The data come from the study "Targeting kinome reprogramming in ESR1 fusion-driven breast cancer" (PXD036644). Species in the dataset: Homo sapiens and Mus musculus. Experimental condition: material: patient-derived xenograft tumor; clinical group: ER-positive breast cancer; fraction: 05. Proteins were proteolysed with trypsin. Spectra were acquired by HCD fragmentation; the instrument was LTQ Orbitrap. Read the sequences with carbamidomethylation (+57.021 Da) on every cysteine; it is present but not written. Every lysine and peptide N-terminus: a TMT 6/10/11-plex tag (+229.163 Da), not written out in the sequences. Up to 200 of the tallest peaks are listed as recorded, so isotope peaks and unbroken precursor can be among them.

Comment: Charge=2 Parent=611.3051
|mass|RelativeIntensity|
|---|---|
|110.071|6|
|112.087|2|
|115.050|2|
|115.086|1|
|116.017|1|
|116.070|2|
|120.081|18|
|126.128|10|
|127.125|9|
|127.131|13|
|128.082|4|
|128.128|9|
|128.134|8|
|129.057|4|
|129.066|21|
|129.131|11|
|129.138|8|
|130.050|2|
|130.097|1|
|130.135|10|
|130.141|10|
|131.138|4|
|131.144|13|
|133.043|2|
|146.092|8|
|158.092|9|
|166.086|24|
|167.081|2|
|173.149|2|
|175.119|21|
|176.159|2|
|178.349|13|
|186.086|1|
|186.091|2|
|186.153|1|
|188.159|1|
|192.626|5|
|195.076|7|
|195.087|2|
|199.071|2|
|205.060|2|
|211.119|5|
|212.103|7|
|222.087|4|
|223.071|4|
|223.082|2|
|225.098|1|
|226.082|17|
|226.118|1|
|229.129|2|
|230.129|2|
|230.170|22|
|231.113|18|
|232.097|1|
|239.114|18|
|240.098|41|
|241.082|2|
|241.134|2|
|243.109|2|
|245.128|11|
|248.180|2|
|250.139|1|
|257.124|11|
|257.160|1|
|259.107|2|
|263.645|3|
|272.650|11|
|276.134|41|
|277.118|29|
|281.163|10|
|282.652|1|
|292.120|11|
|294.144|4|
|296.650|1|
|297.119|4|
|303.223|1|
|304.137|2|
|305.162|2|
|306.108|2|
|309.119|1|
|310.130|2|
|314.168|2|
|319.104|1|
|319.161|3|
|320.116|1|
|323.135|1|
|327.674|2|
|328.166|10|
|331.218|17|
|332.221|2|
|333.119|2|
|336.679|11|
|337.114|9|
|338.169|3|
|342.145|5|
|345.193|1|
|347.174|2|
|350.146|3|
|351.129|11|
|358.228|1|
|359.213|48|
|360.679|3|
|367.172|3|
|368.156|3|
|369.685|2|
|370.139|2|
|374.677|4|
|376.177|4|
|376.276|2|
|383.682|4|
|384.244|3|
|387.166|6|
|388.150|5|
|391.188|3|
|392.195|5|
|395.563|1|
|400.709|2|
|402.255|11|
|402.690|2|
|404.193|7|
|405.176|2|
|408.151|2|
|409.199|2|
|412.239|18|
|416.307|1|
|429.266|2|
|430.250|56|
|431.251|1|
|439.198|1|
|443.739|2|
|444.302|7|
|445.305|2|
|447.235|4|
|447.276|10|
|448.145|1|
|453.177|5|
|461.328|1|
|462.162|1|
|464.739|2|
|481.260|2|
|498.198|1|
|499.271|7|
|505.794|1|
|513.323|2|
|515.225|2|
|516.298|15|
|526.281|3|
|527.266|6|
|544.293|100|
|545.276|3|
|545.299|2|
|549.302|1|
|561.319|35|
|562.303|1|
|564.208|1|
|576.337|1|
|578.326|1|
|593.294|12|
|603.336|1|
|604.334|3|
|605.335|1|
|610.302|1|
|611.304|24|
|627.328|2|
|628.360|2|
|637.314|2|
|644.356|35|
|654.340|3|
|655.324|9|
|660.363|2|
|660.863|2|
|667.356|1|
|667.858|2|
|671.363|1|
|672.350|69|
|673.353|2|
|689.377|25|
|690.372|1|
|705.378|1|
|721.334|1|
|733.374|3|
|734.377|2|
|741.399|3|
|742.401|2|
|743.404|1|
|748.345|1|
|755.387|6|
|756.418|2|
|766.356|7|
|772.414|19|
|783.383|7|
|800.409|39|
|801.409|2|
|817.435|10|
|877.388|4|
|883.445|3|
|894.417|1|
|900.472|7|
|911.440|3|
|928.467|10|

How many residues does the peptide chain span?
8 residues long.

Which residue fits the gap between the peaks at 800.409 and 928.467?
The distance between the peaks is 128.058, which fits the residue mass of glutamine (Q), 128.059.

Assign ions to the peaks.
120.081 → immonium F
126.128 → reporter ion
127.125 → reporter ion
127.131 → reporter ion
128.128 → reporter ion
128.134 → reporter ion
129.131 → reporter ion
129.138 → reporter ion
130.135 → reporter ion
130.141 → reporter ion
131.138 → reporter ion
131.144 → reporter ion
158.092 → internal AN-28
166.086 → y1
186.086 → internal AN
229.129 → internal QQ-28
230.170 → tag ion
243.109 → internal NQ
257.124 → internal QQ
276.134 → y2-18
277.118 → y2-17
294.144 → y2
331.218 → a1
332.221 → a1 isotope
359.213 → b1
402.255 → a2
404.193 → y3-18
405.176 → y3-17
412.239 → b2-18
430.250 → b2
431.251 → b2 isotope
516.298 → a3
526.281 → b3-18
527.266 → b3-17
544.293 → b3
545.299 → b3 isotope
611.304 → parent(2+)
644.356 → a4
654.340 → b4-18
655.324 → b4-17
672.350 → b4
673.353 → b4 isotope
772.414 → a5
783.383 → b5-17
800.409 → b5
801.409 → b5 isotope
900.472 → a6
911.440 → b6-17
928.467 → b6

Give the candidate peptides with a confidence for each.
EANQQQQF
Confidence in the match: 0.99

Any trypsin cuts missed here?
There are none.

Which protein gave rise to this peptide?
Spectrin alpha chain, non-erythrocytic 1 (SPTAN1, Q13813, Homo sapiens), residues 676 to 683 (not unique: other genes encoding it, 1).

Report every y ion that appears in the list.
y1 and y2.

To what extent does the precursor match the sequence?
Computed m/z 611.3067, giving -2.6 ppm error.